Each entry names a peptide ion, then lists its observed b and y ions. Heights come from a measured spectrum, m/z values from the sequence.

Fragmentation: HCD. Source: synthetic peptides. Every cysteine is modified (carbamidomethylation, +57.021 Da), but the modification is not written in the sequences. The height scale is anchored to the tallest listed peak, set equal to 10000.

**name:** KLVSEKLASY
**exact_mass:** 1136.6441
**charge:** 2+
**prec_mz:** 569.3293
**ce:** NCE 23
#mass,relative abundance,Annotation
182.081,4299,y1
242.186,2500,b2
269.113,4299,y2
340.150,700,y3
341.255,2900,b3
428.287,400,b4
435.276,1400,b8++
478.792,2100,b9++
557.329,1700,b5
581.329,1000,y5
685.424,800,b6
710.372,900,y6
797.404,5098,y7
798.508,800,b7
869.545,3401,b8
896.472,10000,y8
1009.556,6201,y9
//

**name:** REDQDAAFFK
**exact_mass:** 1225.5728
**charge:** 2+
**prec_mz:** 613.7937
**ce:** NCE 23
#mass,relative abundance,Annotation
147.113,3601,y1
294.181,5298,y2
393.672,600,b7++
401.178,2200,b3
441.250,1600,y3
467.207,600,b8++
512.287,700,y4
583.324,3701,y5
644.263,5098,b5
715.301,1200,b6
786.338,5298,b7
826.409,2300,y7
933.406,10000,b8
941.436,500,y8
1080.474,6401,b9
//

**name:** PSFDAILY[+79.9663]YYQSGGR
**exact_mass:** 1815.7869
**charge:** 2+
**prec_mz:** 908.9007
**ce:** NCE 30
#mass,relative abundance,Annotation
175.119,200,y1
185.092,1600,b2
232.140,200,y2
289.162,600,y3
332.160,600,b3
376.194,1899,y4
447.187,3501,b4
504.252,1000,y5
518.225,4199,b5
593.750,200,y9++
631.309,2300,b6
667.316,1801,y6
744.393,500,b7
830.379,3501,y7
987.422,500,b8
1073.409,6602,y8
1150.486,200,b9
1186.493,10000,y9
1299.577,4600,y10
1370.614,2700,y11
1485.641,1600,y12
1632.709,500,y13
1719.741,200,y14
//

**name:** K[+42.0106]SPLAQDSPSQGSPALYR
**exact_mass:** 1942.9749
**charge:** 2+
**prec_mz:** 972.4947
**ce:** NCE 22
#mass,relative abundance,Annotation
175.119,300,y1
258.145,500,b2
338.182,500,y2
451.266,200,y3
468.282,800,b4
539.319,900,b5
619.356,1300,y5
667.377,600,b6
706.388,100,y6
763.410,600,y7
782.404,900,b7
843.926,10000,y16++
869.436,900,b8
887.442,400,y17++
1075.553,1700,y10
1162.585,1300,y11
1181.580,400,b11
1277.612,1000,y12
1325.633,800,b13
1405.671,1100,y13
1476.708,1100,y14
1606.807,100,b16
1686.845,400,y16
//

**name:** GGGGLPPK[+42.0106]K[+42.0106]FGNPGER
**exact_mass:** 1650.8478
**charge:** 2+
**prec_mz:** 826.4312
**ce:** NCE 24
#mass,relative abundance,Annotation
229.093,200,b4
342.177,800,b5
439.230,200,b6
458.236,400,y4
629.300,300,y6
655.846,10000,y11++
706.388,200,b8
712.388,200,y12++
776.369,400,y7
876.494,200,b9
946.474,200,y8
1023.562,200,b10
1194.627,200,b12
1213.632,500,y10
1310.685,2100,y11
//

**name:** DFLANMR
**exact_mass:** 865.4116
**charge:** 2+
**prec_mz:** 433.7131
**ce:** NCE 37
#mass,relative abundance,Annotation
175.119,5498,y1
263.103,2600,b2
306.159,600,y2
420.202,2200,y3
491.239,10000,y4
604.324,9902,y5
751.392,300,y6
//

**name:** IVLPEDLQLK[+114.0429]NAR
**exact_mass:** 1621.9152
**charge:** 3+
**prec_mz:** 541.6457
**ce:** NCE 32
#mass,relative abundance,Annotation
175.119,400,y1
213.160,4500,b2
246.156,300,y2
326.244,300,b3
358.214,200,y5++
360.199,1300,y3
478.785,200,y7++
536.299,200,y8++
600.820,300,y9++
602.337,2000,y4
649.347,10000,y10++
667.366,200,b6
705.889,3301,y11++
715.421,2500,y5
843.480,2000,y6
956.564,900,y7
1071.591,1700,y8
1200.633,1200,y9
1297.686,500,y10
//